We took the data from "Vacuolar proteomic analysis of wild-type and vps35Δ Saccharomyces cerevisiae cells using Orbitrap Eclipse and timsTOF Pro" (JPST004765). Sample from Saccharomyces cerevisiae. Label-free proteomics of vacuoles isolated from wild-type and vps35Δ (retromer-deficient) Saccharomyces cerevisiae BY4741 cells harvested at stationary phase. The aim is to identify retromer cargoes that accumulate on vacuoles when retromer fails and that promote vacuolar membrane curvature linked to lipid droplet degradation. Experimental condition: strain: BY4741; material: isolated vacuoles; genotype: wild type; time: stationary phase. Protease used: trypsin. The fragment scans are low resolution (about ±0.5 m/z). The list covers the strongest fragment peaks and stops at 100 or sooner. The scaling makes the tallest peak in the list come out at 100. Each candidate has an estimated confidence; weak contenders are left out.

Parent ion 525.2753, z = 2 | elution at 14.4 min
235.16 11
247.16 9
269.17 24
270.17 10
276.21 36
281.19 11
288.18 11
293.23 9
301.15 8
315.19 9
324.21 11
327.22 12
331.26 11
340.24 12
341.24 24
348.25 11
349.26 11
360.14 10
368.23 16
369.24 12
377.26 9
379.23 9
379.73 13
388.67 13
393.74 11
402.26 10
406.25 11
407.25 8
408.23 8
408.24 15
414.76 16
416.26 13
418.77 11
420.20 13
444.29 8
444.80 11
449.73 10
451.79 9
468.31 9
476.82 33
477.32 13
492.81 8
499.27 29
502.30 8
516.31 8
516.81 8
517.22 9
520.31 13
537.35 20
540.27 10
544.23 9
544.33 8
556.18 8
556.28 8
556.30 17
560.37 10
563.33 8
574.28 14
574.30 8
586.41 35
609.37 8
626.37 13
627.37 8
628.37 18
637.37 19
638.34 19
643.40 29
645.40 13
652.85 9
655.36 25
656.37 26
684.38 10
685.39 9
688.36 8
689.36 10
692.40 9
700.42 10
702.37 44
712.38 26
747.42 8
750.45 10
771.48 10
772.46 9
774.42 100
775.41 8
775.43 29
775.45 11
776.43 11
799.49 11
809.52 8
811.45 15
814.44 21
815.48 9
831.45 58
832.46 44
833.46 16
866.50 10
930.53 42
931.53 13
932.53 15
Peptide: FKPGNVMGVT
Confidence: 0.99
Could also be: none in contention
Modified residues: none; Calculated monoisotopic mass: 1048.5376 Da; Precursor mass error: -1.4 ppm; Share of listed intensity explained: 23%; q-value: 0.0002; Protein: Malate dehydrogenase, peroxisomal (MDH3, P32419); Order not fixed by the main ion series: F1-K2, P3-N5, M7-G8
Fragment ions:
* 407.25 = y4
* 774.42 = y8
* 544.23 = b5
* 643.40 = b6
* 831.45 = b8
* 930.53 = b9
* 626.37 = b6-17
* 814.44 = b8-17
* 402.26 = a4
* 276.21 = y3 or b2
* 775.41 = y8 iso1
* 815.48 = b8-17 iso1
* 931.53 = b9 iso1